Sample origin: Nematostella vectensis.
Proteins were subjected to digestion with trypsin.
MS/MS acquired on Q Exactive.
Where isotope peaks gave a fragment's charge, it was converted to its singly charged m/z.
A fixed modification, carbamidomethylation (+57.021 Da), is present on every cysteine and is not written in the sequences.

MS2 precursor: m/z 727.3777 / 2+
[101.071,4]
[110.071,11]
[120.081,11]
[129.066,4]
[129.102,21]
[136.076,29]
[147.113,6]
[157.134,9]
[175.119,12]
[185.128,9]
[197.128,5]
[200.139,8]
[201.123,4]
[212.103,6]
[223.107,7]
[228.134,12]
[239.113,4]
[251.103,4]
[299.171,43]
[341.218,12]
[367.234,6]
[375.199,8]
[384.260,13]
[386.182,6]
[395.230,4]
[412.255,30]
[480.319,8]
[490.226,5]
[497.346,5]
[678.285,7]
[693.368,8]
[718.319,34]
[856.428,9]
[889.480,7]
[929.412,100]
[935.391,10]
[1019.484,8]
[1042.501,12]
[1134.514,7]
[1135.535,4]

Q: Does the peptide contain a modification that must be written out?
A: No.

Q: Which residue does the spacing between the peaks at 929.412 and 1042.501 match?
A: The spacing of 113.089 matches leucine or isoleucine (L/I), whose residue mass is 113.084.

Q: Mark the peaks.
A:
ion	m/z
y1	147.113
y4	375.199
y5	490.226
y7	718.319
y9	929.412
y10	1042.501
b2	185.128
b3	299.171
b4	412.255
y1-H2O	129.102
b4-NH3	395.230
a2	157.134
a4	384.260
int(LN-CO)	200.139
int(PN)	212.103
int(LN)	228.134
int(LNL)	341.218

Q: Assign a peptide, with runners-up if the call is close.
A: ALNLLPNPMDGGNK (prob. 99%)

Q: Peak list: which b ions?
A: b2, b3 and b4.

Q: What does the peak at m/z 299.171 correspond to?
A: The peak at m/z 299.171 belongs to b3, i.e. the first 3 residues (ALN), charge 1+.